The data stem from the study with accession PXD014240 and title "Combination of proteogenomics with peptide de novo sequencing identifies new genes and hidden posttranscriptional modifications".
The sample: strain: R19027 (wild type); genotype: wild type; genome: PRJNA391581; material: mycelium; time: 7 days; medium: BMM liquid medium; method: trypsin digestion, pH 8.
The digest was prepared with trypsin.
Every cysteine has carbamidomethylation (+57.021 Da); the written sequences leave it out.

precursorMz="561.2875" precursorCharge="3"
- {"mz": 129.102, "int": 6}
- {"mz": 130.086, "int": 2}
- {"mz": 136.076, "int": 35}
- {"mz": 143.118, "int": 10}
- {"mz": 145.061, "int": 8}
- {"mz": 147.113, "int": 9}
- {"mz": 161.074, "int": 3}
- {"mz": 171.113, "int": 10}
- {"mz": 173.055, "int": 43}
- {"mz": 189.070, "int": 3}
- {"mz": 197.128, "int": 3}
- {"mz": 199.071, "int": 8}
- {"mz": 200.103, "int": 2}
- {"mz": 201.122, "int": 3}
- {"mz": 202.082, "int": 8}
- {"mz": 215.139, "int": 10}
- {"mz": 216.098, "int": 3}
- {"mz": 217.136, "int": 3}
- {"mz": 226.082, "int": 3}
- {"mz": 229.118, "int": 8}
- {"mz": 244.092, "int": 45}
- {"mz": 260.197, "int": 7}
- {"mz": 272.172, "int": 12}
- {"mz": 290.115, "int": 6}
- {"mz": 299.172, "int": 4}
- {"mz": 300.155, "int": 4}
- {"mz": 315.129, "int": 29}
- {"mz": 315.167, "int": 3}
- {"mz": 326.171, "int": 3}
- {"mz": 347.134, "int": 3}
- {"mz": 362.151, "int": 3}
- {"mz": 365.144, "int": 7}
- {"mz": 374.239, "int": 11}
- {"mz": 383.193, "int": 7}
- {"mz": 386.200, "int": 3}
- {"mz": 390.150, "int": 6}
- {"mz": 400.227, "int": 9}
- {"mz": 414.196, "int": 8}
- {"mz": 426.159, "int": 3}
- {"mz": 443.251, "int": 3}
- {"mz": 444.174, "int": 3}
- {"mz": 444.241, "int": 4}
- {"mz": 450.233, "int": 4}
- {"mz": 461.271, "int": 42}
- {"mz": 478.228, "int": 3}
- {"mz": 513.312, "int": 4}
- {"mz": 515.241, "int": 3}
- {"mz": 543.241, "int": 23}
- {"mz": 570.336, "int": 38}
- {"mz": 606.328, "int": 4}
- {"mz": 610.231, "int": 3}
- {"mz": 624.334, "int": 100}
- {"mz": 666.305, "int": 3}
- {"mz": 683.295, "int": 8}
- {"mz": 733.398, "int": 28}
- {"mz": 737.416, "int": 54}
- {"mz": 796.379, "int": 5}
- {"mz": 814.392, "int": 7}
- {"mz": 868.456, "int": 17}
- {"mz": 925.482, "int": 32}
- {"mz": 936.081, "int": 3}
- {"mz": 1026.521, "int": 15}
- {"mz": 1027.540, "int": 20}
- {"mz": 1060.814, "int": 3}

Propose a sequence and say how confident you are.
DGAAVEITGMLYSNLK - firm

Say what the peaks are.
624.334 y5 | 737.416 y6 | 244.092 b3 | 173.055 b2 | 461.271 y4 | 136.076 immonium Y | 925.482 y8 | 315.129 b4 | 543.241 b6 | 868.456 y7 | 1026.521 y9 | 374.239 y3 | 171.113 int. AV | 143.118 int. AV-CO | 215.139 int. IT | 147.113 y1 | 414.196 b5 | 202.082 int. SN | 145.061 a2 | 229.118 int. VE | 365.144 int. YSN | 260.197 y2 | 814.392 b9 | 129.102 y1-H2O | 290.115 int. TGM | 796.379 b9-H2O | 299.172 int. GAAV | 300.155 int. AVE | 444.241 y4-NH3 | 606.328 y5-H2O | 161.074 int. GM-CO | 189.070 int. GM | 347.134 int. YSN-H2O | 315.167 int. SNL | 478.228 int. LYSN | 515.241 a6 | 216.098 a3 | 197.128 int. IT-H2O | 201.122 int. VE-CO | 443.251 int. VEIT | 226.082 b3-H2O | 386.200 a5 | 200.103 int. GAA | 130.086 y1-NH3

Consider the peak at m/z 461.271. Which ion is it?
Identity of m/z 461.271: y4 - the last 4 residues (SNLK), charge 1+.

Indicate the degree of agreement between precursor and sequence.
The calculated m/z equals 561.2870; accordingly, the error equals +0.8 ppm.

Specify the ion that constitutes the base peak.
At m/z 624.334 the ion is y5, which denotes the last 5 residues (YSNLK), charge 1+.